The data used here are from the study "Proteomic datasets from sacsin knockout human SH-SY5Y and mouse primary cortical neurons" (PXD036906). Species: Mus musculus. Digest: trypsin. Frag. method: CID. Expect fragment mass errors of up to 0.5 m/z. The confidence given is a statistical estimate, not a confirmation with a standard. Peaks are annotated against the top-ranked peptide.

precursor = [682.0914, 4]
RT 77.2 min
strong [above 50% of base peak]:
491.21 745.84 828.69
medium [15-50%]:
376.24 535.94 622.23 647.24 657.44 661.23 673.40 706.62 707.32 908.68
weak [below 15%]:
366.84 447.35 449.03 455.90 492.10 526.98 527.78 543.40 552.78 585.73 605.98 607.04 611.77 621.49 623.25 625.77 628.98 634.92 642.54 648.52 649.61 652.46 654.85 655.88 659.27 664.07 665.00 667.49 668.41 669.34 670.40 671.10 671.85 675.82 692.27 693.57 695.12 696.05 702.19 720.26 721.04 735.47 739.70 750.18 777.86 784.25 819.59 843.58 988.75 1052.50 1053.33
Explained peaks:
y1 +K(tmt) 376.24
y2 +D 491.21
y3 +M 622.23
y4 +Q 750.18
y5^2 +C(cam) 455.90
y6^2 +C(cam) 535.94
y7^2 +W 628.98
y8^2 +G 657.44
b5 784.25
b9^2 642.54
b10^2 +E 706.62
b11^2 +G 735.47
b12^2 +W 828.69
b13^2 +C(cam) 908.68
b14^2 +C(cam) 988.75
b15^2 +Q 1052.50
y2 iso1 492.10
y3 iso1 623.25
Peptide candidates:
- (tmt)-LLQAETERLEGWC(cam)C(cam)QMDK(tmt) | 0.99
Modified residues: a TMT 6/10/11-plex tag on the N-terminus, carbamidomethylation on C13, carbamidomethylation on C14 and a TMT 6/10/11-plex tag on K18 | Precursor error: -2.7 ppm | Explained intensity: 52% | Protein match: Disks large-associated protein 4 (Dlgap4, B1AZP2) | Species: Mus musculus | Stretches of unproven order: L1-E5, T6-L9